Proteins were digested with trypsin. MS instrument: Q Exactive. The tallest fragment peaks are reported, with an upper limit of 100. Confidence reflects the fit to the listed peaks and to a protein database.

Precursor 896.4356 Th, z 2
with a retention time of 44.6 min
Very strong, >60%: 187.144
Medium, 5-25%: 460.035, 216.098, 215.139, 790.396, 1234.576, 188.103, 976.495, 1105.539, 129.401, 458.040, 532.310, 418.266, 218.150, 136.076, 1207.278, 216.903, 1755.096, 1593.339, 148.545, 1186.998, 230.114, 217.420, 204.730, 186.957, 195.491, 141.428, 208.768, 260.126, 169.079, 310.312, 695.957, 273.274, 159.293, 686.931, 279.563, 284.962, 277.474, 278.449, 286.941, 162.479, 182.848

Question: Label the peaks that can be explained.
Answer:
- 218.150: y2+
- 418.266: y4+
- 532.310: y5+
- 790.396: y7+
- 976.495: y9+
- 1105.539: y10+
- 1234.576: y11+
- 215.139: b2+
- 187.144: a2+

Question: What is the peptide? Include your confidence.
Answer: TINTQEESVEENTVAK
ID confidence: secure

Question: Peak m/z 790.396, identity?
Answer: Peak at m/z 790.396, assigned y7+: the last 7 residues (EENTVAK), charge 1+.